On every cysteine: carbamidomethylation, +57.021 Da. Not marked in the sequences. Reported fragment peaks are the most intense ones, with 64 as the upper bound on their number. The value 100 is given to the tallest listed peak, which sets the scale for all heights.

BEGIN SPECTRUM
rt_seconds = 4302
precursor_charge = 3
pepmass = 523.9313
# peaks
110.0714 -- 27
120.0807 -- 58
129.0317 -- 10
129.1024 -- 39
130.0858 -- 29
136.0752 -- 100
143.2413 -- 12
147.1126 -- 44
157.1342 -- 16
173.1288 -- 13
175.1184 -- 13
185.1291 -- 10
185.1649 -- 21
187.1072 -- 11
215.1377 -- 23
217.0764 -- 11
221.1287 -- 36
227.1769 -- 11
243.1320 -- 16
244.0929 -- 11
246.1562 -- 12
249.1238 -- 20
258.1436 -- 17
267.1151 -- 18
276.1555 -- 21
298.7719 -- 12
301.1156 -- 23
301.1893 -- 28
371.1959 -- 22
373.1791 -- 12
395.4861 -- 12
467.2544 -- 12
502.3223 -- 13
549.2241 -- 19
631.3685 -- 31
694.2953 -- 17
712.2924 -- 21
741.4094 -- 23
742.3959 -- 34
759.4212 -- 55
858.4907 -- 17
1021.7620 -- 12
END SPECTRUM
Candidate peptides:
  TFGENYVQELLEK [0.99]
Modifications: none; Formula: C71H108N16O24; Mass error: -0.1 ppm; Share of listed intensity explained: 69%; Bond coverage: 8 of 12; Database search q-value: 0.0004
Identified fragments: 120.0807 F immonium | 129.1024 y1-H2O | 130.0858 y1-NH3 | 136.0752 Y immonium | 147.1126 y1 | 215.1377 int(EL-CO) | 221.1287 a2 | 227.1769 int(LL) | 243.1320 int(EL) | 244.0929 int(EN) | 249.1238 b2 | 258.1436 y2-H2O | 276.1555 y2 | 301.1156 int(GEN) | 502.3223 y4 | 549.2241 b5 | 631.3685 y5 | 712.2924 b6 | 741.4094 y6-H2O | 742.3959 y6-NH3 | 759.4212 y6 | 858.4907 y7

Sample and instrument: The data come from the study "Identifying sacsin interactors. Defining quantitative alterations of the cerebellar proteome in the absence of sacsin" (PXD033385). The study's record names Homo sapiens and Mus musculus. The study asks what sacsin, the protein lost in the neurodegenerative ataxia ARSACS, does in neurons. Endogenous sacsin was immunoprecipitated from SH-SY5Y cells differentiated into neurons, with SACS knockout cells as the negative control, to find its interactors. Label-free proteomics compared cerebella of 5-month-old Sacs knockout and wild-type mice (3 each, each injected twice). Conditions of this sample: strain: C57BL/6; material: cerebellum; genotype: wild type; extract: whole tissue lysate (8 M urea); method: Orbitrap Exploris 480. The protease used was trypsin. Fragmentation technique: HCD.